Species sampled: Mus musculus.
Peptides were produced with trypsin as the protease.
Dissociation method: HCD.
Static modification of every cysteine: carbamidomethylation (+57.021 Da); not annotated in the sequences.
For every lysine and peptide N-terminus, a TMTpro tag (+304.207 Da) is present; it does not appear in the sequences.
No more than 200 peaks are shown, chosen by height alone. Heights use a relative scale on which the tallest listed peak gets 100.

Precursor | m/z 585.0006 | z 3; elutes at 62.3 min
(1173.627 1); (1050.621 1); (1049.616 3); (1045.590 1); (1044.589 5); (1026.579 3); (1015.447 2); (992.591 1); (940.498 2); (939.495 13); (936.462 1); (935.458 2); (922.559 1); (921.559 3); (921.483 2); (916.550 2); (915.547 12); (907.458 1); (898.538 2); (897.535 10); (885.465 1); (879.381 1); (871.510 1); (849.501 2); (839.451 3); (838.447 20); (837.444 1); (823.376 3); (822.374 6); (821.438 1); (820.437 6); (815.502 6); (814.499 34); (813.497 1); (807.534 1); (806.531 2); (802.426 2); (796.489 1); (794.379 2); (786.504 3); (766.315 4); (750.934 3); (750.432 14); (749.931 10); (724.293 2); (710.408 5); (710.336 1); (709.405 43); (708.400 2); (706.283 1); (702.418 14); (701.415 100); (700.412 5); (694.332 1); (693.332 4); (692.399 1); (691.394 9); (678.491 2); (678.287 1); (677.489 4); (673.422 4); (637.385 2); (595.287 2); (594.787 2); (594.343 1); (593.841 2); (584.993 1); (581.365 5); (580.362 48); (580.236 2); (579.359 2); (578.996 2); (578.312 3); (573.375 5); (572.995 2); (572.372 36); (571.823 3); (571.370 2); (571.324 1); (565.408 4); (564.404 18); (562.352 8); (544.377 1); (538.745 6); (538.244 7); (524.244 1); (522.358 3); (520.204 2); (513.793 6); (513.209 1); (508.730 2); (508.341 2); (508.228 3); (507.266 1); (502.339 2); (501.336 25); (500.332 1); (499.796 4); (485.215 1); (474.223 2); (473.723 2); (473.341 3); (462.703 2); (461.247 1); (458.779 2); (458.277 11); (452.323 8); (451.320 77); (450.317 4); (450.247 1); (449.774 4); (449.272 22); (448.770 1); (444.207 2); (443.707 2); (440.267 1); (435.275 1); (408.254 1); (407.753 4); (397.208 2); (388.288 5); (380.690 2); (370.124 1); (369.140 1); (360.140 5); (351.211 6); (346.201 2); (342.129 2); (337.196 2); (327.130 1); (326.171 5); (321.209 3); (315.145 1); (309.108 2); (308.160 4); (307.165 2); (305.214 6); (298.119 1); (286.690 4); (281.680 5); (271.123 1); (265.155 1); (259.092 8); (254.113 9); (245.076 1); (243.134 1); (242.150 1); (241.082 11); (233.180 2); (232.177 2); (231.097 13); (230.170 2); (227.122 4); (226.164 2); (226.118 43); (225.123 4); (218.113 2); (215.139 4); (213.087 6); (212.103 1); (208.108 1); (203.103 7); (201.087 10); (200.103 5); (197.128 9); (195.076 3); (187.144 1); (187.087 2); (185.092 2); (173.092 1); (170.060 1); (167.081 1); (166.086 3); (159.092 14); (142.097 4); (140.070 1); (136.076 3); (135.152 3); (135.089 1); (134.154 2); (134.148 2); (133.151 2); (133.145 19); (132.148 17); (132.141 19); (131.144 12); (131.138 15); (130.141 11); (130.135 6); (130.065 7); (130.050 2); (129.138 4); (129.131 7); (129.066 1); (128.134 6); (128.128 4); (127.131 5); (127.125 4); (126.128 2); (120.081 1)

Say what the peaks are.
451.320 is y1+ | 226.164 is y1++ | 580.362 is y2+ | 709.405 is y3+ | 838.447 is y4+ | 939.495 is y5+ | 501.336 is b2+ | 572.372 is b3+ | 701.415 is b4+ | 814.499 is b5+ | 915.547 is b6+ | 1044.589 is b7+ | 1173.627 is b8+ | 562.352 is y2-H2O+ | 281.680 is y2-H2O++ | 691.394 is y3-H2O+ | 346.201 is y3-H2O++ | 820.437 is y4-H2O+ | 921.483 is y5-H2O+ | 461.247 is y5-H2O++ | 796.489 is b5-H2O+ | 897.535 is b6-H2O+ | 1026.579 is b7-H2O+ | 473.341 is a2+ | 544.377 is a3+ | 673.422 is a4+ | 786.504 is a5+ | 578.996 is precursor-H2O+++ | 173.092 is internal AE-CO | 187.144 is internal LT-CO | 197.128 is internal LT-H2O | 201.087 is internal AE | 203.103 is internal TE-CO | 213.087 is internal TE-H2O | 215.139 is internal LT | 225.123 is internal EL-H2O | 231.097 is internal TE | 241.082 is internal EE-H2O | 243.134 is internal EL | 259.092 is internal EE | 342.129 is internal TEE-H2O | 360.140 is internal TEE | 305.214 is cleaved tag | 126.128 is reporter | 127.125 is reporter | 127.131 is reporter | 128.128 is reporter | 128.134 is reporter | 129.131 is reporter | 129.138 is reporter | 130.135 is reporter | 130.141 is reporter | 131.138 is reporter | 131.144 is reporter | 132.141 is reporter | 132.148 is reporter | 133.145 is reporter | 133.151 is reporter | 134.148 is reporter | 134.154 is reporter | 135.152 is reporter | 452.323 is y1+ iso1 | 502.339 is b2+ iso1 | 573.375 is b3+ iso1 | 581.365 is y2+ iso1 | 692.399 is y3-H2O+ iso1 | 702.418 is b4+ iso1 | 710.408 is y3+ iso1 | 815.502 is b5+ iso1 | 821.438 is y4-H2O+ iso1 | 839.451 is y4+ iso1 | 898.538 is b6-H2O+ iso1 | 916.550 is b6+ iso1 | 940.498 is y5+ iso1 | 1045.590 is b7+ iso1

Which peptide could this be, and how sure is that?
PVAELTEEEK, 0.99

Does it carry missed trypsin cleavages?
Zero.

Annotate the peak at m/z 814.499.
m/z 814.499 = b5+; the first 5 residues (PVAEL), charge 1+.

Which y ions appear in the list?
y1, y2, y3, y4 and y5.